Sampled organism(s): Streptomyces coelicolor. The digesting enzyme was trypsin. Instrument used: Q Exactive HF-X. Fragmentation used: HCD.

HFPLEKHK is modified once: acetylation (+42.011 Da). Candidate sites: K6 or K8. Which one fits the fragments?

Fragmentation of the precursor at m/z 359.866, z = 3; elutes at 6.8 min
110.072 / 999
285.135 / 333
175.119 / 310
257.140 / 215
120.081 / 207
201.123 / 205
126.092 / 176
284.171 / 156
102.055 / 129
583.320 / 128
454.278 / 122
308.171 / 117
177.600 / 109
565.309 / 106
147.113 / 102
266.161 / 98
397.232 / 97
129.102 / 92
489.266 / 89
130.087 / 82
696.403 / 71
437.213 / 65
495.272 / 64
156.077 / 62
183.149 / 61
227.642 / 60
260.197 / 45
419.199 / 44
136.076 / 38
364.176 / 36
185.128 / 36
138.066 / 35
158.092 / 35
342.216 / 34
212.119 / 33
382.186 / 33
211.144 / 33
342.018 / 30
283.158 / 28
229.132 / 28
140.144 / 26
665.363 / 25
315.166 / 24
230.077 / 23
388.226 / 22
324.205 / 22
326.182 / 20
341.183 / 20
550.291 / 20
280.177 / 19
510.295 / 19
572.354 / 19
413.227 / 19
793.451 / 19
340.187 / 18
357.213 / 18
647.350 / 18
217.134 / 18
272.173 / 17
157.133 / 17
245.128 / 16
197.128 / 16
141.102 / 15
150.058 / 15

The residue carrying it is K6: HFPLEK[Acetyl]HK. y1 at 147.113 and y2 at 284.171 can be explained by K6 but not by K8.

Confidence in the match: 99%
Peak labels:
110.072,imm H
285.135,b2
257.140,a2
120.081,imm F
126.092,imm K(ac)-17
284.171,y2
102.055,imm E
583.320,y4
454.278,y3
308.171,int K[Acetyl]H
565.309,y4-18
147.113,y1
266.161,y2-18
397.232,y6^2+
129.102,y1-18
130.087,y1-17
696.403,y5
437.213,int EK[Acetyl]H
495.272,b4
183.149,int PL-28
227.642,y3^2+
364.176,b3-18
382.186,b3
211.144,int PL
283.158,y4-18^2+
388.226,y6-18^2+
280.177,int K[Acetyl]H-28
510.295,int PLEK[Acetyl]
793.451,y6
340.187,int PLE
647.350,int PLEK[Acetyl]H
217.134,int FP-28
245.128,int FP